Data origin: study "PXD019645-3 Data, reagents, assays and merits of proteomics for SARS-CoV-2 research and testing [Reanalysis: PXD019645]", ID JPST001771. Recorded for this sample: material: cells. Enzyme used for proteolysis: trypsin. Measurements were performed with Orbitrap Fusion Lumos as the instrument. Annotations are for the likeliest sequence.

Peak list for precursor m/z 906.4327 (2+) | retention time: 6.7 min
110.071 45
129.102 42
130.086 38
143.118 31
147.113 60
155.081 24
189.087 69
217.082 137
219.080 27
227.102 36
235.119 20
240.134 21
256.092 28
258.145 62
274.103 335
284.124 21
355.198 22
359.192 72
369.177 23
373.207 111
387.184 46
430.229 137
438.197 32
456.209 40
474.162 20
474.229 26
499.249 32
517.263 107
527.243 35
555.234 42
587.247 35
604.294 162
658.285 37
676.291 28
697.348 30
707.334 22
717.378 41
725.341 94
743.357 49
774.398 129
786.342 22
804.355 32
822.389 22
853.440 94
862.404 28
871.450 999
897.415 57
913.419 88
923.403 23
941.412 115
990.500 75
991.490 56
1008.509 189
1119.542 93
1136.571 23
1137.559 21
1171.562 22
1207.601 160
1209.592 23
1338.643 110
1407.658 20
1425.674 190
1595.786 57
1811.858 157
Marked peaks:
immonium H: 110.071
y1-H2O: 129.102
y1-NH3: 130.086
y1: 147.113
internal PG: 155.081
a2: 189.087
b2: 217.082
internal SM: 219.080
internal PE: 227.102
internal HP: 235.119
b3-H2O: 256.092
y2-H2O: 258.145
b3: 274.103
internal GPE: 284.124
y3-H2O: 355.198
a4: 359.192
b4-H2O: 369.177
y3: 373.207
b4: 387.184
y4: 430.229
b5-H2O: 456.209
y5-H2O: 499.249
y5: 517.263
b6-H2O: 587.247
y6: 604.294
b7-H2O: 658.285
b7: 676.291
y7: 717.378
y8: 774.398
b8-H2O: 786.342
b8: 804.355
y9-H2O: 853.440
y9: 871.450
a9: 913.419
b9-H2O: 923.403
b9: 941.412
y10-H2O: 990.500
y10-NH3: 991.490
y10: 1008.509
y11-NH3: 1119.542
y11: 1136.571
y12: 1207.601
y13: 1338.643
y14-H2O: 1407.658
y14: 1425.674
y16: 1595.786
precursor: 1811.858
Match: SEGLSMAQHPGLSSGPEK - secure
Modifications: none
Share of listed intensity explained: 89%
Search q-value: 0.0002
Stretches of unproven order: S1-E2, P16-E17